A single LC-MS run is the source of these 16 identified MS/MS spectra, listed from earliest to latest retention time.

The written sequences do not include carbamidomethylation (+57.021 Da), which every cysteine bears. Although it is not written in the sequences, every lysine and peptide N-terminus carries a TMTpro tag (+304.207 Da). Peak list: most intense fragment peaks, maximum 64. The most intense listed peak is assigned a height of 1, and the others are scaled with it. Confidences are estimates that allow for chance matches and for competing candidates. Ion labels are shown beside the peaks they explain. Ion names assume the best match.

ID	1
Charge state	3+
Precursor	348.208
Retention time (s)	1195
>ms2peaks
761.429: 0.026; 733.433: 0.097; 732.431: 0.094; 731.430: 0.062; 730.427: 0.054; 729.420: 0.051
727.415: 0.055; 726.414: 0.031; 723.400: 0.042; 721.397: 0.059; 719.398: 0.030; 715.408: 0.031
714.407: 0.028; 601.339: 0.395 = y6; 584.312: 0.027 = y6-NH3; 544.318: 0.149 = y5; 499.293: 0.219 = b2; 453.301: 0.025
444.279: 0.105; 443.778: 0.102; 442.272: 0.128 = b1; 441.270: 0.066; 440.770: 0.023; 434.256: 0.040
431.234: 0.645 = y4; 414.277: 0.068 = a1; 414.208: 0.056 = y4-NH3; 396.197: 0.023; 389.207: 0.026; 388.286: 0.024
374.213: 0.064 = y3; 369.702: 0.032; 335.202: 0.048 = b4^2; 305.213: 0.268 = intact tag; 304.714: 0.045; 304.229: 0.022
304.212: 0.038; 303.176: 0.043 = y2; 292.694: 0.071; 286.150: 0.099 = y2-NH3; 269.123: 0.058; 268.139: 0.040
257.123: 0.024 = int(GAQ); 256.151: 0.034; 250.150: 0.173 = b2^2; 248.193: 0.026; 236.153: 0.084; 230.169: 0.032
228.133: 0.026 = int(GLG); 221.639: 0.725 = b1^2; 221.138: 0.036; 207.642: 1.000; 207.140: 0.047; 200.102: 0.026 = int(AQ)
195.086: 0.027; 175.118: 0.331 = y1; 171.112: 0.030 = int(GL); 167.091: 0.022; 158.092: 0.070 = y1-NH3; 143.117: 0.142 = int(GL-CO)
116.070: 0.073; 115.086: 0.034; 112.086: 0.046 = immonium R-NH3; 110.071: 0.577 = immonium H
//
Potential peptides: {"HGLGAQR": "secure, 99%"}
Intensity explained: 61%
Source protein: Adipocyte enhancer-binding protein 1 (AEBP1, Q8IUX7)
Location: 408-414
Measured neutral mass: 1041.602 Da
Order not shown by the fragments: none

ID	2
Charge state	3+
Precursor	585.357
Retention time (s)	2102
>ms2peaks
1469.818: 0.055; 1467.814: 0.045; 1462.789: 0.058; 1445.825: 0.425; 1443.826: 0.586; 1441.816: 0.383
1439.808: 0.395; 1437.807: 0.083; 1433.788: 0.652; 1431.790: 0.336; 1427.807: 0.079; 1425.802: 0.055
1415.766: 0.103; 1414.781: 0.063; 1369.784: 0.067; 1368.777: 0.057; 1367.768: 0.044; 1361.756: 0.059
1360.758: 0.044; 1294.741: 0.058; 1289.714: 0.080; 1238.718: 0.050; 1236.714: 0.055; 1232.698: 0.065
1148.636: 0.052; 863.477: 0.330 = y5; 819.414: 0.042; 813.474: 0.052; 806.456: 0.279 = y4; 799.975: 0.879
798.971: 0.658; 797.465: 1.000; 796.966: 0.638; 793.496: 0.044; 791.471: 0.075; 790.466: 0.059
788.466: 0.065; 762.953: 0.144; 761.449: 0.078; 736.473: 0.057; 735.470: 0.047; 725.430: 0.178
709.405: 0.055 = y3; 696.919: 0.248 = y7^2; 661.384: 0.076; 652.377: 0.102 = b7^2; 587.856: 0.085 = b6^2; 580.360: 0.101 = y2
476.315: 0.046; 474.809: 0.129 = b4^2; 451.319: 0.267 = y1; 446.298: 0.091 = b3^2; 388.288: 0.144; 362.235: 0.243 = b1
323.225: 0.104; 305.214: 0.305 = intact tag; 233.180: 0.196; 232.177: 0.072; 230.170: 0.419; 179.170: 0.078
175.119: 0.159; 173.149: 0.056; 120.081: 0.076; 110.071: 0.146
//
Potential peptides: {"GPKGPEEK": "secure, 99%"}
Intensity explained: 19%
Source protein: Heterogeneous nuclear ribonucleoprotein U (HNRNPU, Q00839)
Location: 487-494
Measured neutral mass: 1753.049 Da
Order not shown by the fragments: P2-K3

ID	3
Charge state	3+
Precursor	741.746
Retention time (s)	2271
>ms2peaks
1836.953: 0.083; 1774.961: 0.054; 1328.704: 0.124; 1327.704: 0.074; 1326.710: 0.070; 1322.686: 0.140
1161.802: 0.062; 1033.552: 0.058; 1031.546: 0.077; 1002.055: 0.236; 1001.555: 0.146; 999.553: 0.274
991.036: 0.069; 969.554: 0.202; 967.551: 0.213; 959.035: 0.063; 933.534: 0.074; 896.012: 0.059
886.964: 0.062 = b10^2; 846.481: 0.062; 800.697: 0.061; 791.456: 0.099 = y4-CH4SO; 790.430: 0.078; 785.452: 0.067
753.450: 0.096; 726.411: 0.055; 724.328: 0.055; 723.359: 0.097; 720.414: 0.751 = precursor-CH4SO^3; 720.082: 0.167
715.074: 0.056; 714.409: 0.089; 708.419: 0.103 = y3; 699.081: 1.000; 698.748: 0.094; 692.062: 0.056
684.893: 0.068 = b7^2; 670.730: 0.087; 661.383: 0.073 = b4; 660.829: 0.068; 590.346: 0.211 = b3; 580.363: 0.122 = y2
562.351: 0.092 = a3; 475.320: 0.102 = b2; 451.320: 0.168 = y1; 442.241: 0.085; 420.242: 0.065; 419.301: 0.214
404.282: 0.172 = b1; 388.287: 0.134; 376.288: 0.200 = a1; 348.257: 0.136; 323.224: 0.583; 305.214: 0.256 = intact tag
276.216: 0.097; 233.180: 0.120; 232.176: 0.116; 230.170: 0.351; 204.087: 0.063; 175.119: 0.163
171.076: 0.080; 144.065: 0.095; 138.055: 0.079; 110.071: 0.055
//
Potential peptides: {"VADAM[Oxidation]KQM[Oxidation]QEK": "probable, 90%"}
Intensity explained: 27%
Source protein: Synaptic vesicle membrane protein VAT-1 homolog (VAT1, Q99536)
Location: 367-377
Measured neutral mass: 2222.216 Da
Order not shown by the fragments: M5-Q7

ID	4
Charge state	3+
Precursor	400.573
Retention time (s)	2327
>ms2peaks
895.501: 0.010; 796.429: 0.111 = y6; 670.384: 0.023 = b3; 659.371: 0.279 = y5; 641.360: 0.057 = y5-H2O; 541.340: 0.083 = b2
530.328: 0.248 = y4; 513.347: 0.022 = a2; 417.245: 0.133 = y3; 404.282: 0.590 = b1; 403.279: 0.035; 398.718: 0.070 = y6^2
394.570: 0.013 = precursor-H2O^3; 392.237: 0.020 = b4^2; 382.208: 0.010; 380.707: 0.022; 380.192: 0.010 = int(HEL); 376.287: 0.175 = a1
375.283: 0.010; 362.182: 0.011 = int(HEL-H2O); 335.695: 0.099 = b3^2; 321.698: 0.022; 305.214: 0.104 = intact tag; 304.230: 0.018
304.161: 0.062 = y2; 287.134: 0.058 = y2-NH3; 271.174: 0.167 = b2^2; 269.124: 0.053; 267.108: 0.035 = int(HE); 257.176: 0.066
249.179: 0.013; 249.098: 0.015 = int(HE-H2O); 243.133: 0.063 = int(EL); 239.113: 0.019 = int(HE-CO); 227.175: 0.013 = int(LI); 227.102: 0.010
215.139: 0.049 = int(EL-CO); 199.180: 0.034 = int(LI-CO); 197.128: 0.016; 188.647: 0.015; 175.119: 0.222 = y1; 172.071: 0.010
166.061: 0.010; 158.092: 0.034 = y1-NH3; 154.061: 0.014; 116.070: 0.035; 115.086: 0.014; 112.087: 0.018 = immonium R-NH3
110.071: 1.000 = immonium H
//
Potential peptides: {"VHELIER": "secure, 99%"}
Intensity explained: 91%
Source protein: Apolipoprotein B-100 (APOB, P04114)
Location: 2341-2347
Measured neutral mass: 1198.697 Da
Order not shown by the fragments: none

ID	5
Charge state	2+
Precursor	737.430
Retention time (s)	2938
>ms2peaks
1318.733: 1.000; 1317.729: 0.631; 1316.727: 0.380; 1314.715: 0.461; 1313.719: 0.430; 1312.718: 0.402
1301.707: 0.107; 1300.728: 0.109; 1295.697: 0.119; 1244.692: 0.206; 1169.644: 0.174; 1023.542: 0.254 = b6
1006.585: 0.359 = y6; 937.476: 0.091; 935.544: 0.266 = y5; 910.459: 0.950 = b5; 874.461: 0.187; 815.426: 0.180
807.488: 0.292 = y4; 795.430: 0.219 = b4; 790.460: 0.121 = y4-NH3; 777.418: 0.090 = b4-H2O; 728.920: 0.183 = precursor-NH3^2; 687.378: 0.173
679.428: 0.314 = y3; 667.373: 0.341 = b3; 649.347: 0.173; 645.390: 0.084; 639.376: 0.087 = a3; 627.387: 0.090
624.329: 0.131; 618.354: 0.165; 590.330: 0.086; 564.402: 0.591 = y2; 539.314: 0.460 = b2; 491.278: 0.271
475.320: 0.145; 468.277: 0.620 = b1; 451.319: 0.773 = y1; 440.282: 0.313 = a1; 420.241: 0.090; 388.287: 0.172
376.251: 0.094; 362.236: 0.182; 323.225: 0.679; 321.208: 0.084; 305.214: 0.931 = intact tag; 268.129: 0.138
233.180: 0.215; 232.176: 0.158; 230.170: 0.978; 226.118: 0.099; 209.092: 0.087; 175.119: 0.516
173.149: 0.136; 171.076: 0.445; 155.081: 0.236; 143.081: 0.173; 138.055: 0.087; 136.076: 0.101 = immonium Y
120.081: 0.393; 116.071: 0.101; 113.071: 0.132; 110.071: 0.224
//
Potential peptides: {"YAQQDLK": "secure, 99%"}
Intensity explained: 39%
Source protein: Tetraspanin-4 (TSPAN4, O14817)
Location: 114-120
Measured neutral mass: 1472.845 Da
Order not shown by the fragments: none

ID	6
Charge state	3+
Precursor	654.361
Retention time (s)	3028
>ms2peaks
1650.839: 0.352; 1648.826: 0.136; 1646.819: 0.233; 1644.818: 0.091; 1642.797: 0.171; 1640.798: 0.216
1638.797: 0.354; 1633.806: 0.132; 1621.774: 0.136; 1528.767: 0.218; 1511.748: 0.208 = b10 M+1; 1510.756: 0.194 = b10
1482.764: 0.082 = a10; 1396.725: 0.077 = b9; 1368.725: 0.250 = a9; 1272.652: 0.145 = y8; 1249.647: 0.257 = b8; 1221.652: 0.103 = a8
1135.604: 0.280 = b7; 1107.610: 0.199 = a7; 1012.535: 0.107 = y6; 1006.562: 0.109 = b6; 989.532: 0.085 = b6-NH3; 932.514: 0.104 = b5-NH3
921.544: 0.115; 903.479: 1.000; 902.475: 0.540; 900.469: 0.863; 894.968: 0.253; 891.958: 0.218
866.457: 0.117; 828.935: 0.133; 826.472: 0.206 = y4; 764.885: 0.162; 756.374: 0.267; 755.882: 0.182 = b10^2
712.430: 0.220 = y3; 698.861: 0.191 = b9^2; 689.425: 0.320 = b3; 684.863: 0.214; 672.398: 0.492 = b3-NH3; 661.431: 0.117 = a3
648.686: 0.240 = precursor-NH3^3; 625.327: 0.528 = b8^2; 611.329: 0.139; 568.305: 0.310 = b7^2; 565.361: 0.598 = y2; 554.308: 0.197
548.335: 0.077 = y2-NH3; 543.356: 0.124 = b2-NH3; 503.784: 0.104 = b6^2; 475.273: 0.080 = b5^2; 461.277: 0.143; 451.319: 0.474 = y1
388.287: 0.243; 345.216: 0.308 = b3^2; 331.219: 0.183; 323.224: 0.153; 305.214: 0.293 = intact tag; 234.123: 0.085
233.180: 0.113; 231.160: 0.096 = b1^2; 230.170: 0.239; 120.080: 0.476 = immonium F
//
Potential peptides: {"RVEPYGENFNK": "secure, 99%"}
Intensity explained: 51%
Source protein: Apolipoprotein A-IV (APOA4, P06727)
Location: 306-316
Measured neutral mass: 1960.061 Da
Order not shown by the fragments: V2-E3, P4-Y5

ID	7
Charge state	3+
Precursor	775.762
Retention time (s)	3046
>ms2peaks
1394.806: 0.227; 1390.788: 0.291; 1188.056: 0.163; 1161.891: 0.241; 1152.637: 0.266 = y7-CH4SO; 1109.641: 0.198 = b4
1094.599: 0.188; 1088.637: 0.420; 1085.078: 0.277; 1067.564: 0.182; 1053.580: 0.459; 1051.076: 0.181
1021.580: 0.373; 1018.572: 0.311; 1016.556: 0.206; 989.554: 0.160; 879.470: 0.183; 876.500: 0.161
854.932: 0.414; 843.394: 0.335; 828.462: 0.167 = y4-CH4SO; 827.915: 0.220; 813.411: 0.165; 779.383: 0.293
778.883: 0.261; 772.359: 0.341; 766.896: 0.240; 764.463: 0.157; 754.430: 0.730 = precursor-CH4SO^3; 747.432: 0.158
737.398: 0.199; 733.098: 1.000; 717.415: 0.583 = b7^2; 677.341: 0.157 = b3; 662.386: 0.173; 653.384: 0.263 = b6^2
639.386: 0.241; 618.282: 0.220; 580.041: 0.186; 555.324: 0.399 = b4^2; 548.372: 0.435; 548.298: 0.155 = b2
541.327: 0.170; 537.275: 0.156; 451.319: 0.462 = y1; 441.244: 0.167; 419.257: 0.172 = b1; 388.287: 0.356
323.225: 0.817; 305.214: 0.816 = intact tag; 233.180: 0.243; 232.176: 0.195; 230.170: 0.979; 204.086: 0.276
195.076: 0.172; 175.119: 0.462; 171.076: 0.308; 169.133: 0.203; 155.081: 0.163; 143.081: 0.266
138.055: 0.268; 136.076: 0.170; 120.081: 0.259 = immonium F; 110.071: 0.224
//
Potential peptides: {"NEEKPVQM[Oxidation]M[Oxidation]FK": "probable, 90%"}
Intensity explained: 24%
Source protein: Serpin B6 (SERPINB6, P35237)
Location: 192-202
Measured neutral mass: 2324.264 Da
Order not shown by the fragments: P5-V6, M8-F10

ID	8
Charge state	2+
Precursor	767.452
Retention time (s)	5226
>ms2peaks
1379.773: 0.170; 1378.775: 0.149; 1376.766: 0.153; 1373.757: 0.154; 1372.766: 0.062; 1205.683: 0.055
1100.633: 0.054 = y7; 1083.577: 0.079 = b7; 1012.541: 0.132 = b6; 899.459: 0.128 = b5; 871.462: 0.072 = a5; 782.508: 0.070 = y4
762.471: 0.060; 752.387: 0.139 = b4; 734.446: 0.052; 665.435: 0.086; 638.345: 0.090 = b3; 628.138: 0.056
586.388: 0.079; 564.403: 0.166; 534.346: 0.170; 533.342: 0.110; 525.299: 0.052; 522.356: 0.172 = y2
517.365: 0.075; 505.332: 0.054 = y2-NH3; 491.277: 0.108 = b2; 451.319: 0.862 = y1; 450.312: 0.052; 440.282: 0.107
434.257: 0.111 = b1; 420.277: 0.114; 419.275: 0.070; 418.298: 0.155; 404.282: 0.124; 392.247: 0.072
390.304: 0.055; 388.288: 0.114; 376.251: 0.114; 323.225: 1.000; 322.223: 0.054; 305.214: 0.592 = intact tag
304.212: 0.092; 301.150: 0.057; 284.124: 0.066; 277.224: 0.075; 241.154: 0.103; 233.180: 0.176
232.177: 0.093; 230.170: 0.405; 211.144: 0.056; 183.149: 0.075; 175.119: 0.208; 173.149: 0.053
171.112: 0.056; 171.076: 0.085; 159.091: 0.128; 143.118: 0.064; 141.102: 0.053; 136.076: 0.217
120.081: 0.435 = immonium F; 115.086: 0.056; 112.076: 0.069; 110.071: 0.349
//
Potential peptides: {"EGFNFLAK": "secure, 99%"}
Intensity explained: 33%
Source protein: Ubiquitin-like modifier-activating enzyme ATG7 (ATG7, O95352)
Location: 660-667
Measured neutral mass: 1532.889 Da
Order not shown by the fragments: none

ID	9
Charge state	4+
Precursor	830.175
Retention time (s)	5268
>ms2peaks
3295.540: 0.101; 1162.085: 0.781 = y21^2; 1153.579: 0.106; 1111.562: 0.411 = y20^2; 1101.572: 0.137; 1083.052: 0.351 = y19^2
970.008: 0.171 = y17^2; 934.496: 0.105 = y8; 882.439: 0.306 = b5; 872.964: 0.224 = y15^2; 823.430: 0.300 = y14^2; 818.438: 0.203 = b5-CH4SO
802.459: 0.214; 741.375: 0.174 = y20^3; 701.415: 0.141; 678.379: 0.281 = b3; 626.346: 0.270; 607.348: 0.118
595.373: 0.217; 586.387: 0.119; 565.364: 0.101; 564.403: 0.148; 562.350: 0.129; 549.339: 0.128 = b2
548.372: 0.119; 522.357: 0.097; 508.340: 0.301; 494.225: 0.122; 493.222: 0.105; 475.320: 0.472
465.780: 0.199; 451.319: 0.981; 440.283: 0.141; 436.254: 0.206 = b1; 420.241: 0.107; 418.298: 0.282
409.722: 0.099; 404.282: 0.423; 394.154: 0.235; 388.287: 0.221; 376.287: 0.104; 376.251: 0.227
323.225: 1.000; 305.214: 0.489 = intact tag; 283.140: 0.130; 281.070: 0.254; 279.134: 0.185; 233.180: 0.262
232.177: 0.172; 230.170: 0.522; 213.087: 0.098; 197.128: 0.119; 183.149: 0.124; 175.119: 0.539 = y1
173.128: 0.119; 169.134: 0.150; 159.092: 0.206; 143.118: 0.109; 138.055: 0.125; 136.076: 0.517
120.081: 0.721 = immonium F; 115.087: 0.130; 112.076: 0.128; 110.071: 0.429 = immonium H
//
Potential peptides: {"MLEM[Oxidation]GITGPEGHVLSRPEELEAEAVFR": "probable, 90%"}
Intensity explained: 36%
Source protein: Dihydropyrimidinase-related protein 3 (DPYSL3, Q14195)
Location: 212-238
Measured neutral mass: 3316.671 Da
Order not shown by the fragments: M4-G5, P9-E10, G11-H12, L14-E19, L20-F26

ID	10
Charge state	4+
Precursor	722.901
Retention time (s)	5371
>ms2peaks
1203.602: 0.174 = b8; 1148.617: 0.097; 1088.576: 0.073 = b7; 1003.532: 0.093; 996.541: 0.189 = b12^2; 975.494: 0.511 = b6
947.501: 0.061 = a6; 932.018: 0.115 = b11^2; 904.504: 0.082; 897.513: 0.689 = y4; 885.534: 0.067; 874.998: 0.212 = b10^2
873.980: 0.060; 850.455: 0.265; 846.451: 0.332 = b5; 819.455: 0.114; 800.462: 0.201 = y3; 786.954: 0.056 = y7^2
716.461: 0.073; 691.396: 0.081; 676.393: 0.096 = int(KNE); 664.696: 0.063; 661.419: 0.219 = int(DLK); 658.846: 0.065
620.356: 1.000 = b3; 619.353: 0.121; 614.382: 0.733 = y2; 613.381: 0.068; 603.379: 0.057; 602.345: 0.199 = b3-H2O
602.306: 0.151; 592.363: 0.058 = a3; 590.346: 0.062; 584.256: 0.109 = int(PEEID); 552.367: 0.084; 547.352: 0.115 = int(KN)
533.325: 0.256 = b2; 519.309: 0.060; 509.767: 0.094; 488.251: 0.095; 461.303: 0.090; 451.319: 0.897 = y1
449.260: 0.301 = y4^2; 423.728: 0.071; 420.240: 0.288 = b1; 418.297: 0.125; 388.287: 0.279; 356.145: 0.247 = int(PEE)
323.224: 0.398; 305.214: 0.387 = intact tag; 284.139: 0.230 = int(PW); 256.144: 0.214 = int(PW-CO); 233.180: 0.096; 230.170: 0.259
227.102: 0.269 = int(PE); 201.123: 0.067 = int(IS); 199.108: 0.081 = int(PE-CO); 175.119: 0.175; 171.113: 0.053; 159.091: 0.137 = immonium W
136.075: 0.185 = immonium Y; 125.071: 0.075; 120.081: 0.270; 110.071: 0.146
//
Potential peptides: {"DISPEEIDLKNEPWYK": "secure, 99%"}
Intensity explained: 69%
Source protein: Sorbin and SH3 domain-containing protein 1 (SORBS1, Q9BX66)
Location: 554-569
Measured neutral mass: 2887.575 Da
Order not shown by the fragments: P4-E5

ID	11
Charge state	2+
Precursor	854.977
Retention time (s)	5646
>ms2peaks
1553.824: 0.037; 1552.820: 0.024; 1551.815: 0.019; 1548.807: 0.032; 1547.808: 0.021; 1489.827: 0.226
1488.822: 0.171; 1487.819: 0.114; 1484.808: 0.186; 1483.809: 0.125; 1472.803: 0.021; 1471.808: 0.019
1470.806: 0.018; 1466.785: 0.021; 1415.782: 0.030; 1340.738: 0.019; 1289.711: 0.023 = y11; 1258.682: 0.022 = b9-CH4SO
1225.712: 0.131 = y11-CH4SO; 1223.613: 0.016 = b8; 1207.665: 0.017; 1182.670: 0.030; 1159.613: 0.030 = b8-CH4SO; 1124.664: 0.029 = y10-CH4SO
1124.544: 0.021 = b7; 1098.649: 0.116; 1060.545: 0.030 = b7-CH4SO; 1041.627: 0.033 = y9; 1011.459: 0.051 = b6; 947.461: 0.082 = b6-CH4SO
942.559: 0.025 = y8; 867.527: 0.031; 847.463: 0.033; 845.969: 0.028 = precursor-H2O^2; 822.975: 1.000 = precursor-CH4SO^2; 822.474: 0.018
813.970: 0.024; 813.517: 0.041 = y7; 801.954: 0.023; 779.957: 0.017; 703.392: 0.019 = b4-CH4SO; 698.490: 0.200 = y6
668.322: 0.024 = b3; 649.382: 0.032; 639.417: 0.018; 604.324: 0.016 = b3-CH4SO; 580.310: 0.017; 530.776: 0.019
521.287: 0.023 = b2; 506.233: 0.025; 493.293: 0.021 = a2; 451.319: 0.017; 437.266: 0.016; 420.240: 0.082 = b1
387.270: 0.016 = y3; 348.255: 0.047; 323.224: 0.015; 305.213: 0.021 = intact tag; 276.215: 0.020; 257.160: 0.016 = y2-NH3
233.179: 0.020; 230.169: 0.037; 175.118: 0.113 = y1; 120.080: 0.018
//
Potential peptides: {"DTM[Oxidation]VEDLVVLVR": "secure, 99%"}
Intensity explained: 55%
Source protein: Complement component C8 beta chain (C8B, P07358)
Location: 417-428
Measured neutral mass: 1707.939 Da
Order not shown by the fragments: L10-V11

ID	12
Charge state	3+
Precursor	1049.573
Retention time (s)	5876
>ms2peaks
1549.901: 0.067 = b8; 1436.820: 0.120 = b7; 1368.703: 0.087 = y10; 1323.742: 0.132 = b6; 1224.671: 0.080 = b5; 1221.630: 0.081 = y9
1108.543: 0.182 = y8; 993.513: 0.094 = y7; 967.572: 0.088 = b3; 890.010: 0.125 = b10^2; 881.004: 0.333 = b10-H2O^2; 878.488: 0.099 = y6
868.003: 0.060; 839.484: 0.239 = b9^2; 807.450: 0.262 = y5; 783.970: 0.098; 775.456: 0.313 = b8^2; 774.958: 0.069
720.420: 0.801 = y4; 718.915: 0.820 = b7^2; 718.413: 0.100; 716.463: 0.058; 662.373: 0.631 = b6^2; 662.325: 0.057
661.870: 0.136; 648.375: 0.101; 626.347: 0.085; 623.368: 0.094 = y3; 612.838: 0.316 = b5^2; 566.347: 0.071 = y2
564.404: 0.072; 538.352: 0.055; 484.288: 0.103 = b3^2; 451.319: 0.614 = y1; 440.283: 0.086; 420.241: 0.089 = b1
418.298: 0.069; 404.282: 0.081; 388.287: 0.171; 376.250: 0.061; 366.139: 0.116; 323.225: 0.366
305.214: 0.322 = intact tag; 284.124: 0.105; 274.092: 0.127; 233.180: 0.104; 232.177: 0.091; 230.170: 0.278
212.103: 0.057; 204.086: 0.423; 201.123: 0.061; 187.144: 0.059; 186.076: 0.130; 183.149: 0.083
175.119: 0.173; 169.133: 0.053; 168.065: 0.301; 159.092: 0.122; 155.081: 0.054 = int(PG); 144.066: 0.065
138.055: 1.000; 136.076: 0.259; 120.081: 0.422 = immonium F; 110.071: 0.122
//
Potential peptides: {"DKDQEVLLQTFLDDASPGDK": "secure, 99%"}
Intensity explained: 55%
Source protein: Apolipoprotein B-100 (APOB, P04114)
Location: 538-557
Measured neutral mass: 3145.697 Da
Order not shown by the fragments: K2-D3, Q4-E5

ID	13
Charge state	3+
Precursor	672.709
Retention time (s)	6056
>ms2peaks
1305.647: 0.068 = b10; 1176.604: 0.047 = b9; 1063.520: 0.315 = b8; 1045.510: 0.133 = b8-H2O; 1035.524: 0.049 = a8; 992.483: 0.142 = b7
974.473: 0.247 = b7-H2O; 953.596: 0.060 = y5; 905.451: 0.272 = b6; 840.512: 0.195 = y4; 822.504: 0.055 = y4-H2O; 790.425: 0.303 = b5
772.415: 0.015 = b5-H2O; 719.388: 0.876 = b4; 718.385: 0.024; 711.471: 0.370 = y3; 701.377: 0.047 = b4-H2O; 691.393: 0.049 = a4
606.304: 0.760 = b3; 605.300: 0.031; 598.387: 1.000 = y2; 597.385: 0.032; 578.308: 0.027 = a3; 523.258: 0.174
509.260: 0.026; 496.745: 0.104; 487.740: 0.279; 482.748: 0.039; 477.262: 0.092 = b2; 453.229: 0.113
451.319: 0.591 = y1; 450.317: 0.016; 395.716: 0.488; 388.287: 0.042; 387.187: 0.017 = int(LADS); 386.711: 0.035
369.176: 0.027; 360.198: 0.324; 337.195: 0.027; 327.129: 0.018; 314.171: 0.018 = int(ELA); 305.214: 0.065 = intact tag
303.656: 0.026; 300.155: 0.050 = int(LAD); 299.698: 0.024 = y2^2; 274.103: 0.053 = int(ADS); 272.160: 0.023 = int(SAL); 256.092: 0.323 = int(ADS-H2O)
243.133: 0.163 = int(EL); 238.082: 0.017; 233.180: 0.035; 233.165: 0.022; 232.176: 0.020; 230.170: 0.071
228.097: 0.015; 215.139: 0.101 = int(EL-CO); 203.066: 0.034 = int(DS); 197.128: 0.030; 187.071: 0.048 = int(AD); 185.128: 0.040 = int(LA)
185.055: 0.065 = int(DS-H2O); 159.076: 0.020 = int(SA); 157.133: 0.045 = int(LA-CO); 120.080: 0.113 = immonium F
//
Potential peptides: {"GDELADSALEIFK": "secure, 99%"}
Intensity explained: 77%
Source protein: Transforming growth factor-beta-induced protein ig-h3 (TGFBI, Q15582)
Location: 643-655
Measured neutral mass: 2015.105 Da
Order not shown by the fragments: G1-D2

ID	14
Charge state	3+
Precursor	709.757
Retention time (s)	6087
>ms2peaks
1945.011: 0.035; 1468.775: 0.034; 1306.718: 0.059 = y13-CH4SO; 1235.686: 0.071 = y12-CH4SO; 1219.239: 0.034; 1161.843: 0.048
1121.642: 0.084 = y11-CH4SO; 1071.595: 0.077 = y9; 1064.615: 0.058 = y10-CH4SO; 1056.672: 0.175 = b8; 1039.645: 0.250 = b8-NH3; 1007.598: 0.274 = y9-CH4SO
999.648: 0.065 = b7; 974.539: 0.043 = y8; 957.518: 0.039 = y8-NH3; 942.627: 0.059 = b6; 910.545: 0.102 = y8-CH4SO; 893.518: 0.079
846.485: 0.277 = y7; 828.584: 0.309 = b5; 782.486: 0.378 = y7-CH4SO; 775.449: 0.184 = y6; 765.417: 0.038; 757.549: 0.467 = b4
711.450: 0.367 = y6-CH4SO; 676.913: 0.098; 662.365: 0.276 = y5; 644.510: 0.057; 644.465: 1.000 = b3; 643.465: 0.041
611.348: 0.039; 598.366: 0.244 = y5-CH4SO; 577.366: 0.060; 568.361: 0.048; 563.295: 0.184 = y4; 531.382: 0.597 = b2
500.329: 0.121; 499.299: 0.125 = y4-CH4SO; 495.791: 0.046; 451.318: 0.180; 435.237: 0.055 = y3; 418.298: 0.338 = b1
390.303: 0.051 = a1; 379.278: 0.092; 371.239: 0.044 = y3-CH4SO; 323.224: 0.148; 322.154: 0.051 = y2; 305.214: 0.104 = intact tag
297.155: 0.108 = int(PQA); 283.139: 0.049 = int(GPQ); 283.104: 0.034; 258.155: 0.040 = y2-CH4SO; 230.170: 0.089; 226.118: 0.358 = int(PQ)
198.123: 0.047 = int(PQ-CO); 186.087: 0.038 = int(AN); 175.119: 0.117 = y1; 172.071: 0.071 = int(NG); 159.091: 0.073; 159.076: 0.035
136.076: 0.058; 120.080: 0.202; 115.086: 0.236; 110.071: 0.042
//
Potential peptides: {"LIILANGGPQALVQIM[Oxidation]R": "secure, 99%"}
Intensity explained: 79%
Source protein: Junction plakoglobin (JUP, P14923)
Location: 304-320
Measured neutral mass: 2126.249 Da
Order not shown by the fragments: none

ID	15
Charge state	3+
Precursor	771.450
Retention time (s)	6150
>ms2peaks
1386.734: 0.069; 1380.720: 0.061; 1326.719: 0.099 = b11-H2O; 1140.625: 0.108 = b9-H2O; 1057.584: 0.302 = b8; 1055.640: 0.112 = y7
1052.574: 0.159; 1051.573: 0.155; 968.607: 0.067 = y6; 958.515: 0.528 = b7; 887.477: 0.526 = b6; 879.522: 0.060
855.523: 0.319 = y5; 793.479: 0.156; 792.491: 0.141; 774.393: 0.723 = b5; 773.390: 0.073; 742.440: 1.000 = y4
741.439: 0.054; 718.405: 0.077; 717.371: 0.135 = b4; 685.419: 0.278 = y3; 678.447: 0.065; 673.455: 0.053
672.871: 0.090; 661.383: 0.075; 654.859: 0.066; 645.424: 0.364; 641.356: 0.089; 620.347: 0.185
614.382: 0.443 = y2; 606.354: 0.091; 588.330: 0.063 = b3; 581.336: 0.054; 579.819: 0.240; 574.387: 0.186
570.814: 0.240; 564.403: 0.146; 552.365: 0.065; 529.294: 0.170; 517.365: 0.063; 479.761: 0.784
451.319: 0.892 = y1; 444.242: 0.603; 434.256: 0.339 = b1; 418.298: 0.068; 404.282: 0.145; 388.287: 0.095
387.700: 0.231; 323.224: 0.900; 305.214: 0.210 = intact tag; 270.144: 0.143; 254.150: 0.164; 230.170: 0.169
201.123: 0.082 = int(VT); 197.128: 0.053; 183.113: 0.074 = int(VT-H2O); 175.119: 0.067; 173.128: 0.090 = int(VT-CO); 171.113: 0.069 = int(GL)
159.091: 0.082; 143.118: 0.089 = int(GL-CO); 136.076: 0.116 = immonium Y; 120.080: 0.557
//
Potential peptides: {"EPGEGLAVTVSLIGAYK": "secure, 99%"}
Intensity explained: 48%
Source protein: Procollagen C-endopeptidase enhancer 1 (PCOLCE, Q15113)
Location: 349-365
Measured neutral mass: 2311.328 Da
Order not shown by the fragments: P2-G3, T9-V10

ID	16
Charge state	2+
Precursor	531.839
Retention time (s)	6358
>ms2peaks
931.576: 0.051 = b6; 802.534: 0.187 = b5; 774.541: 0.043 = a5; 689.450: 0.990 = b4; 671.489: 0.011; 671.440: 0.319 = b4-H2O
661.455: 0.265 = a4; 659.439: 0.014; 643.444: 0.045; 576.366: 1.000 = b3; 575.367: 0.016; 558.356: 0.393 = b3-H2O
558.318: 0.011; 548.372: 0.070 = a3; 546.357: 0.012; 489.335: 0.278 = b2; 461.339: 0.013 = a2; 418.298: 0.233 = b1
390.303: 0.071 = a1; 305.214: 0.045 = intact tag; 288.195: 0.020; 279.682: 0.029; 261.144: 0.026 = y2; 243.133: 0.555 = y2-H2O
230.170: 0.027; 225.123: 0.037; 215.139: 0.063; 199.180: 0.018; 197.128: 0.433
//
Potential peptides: {"LASLIEI": "probable, 95%"}
Intensity explained: 86%
Measured neutral mass: 1061.663 Da
Order not shown by the fragments: none

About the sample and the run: Taxonomy: Homo sapiens. The digesting enzyme was trypsin. Spectra were acquired by HCD fragmentation; the instrument was Orbitrap Exploris 480.